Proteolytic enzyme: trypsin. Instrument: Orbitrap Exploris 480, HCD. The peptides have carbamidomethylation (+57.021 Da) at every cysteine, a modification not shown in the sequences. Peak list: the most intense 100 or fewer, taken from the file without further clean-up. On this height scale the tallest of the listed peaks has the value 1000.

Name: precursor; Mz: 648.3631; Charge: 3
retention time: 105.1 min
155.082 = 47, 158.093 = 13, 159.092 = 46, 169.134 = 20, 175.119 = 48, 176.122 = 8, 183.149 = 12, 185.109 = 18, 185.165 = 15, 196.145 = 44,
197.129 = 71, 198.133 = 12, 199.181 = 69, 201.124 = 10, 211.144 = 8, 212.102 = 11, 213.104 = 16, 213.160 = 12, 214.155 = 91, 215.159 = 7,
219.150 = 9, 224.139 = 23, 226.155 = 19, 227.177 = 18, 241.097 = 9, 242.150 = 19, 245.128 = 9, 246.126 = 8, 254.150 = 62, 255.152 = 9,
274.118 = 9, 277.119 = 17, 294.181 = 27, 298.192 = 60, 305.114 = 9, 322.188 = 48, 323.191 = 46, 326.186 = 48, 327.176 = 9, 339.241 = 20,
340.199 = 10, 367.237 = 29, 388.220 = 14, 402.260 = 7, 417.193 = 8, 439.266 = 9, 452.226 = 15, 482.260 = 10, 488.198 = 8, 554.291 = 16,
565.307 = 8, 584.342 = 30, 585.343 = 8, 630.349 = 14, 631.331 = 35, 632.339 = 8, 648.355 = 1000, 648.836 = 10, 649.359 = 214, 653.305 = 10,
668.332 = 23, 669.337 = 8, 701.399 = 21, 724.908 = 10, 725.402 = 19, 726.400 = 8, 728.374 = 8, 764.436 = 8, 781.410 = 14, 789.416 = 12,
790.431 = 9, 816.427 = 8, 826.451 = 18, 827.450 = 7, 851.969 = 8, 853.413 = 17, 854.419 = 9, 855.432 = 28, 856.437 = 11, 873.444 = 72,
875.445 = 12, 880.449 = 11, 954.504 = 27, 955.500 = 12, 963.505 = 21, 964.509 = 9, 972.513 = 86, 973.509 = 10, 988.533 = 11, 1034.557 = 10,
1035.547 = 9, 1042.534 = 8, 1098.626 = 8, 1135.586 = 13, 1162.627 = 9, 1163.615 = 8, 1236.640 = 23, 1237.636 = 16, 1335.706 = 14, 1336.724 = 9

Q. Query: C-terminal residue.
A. Residue: lysine (K).

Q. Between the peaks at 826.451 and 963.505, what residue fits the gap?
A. Spacing 137.054 -> histidine (H), residue mass 137.059.

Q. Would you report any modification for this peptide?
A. No modification to report.

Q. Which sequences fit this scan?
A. QLPGVIVTTAHTGFNIFK 0.98

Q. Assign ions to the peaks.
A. 294.181 y2+, 725.402 y6+, 826.451 y7+, 963.505 y8+, 482.260 y8++, 1034.557 y9+, 1135.586 y10+, 1236.640 y11+, 1335.706 y12+, 724.908 y13++, 242.150 b2+, 224.139 b2-H2O+, 214.155 a2+, 215.159 a2+ isotope, 726.400 y6+ isotope, 827.450 y7+ isotope, 964.509 y8+ isotope, 1237.636 y11+ isotope

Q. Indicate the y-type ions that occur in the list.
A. y2, y6, y7, y8, y9, y10, y11, y12 and y13.

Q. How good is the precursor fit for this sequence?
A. The expected m/z is 648.3632, making the error -0.1 ppm.

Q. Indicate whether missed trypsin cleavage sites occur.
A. None were missed.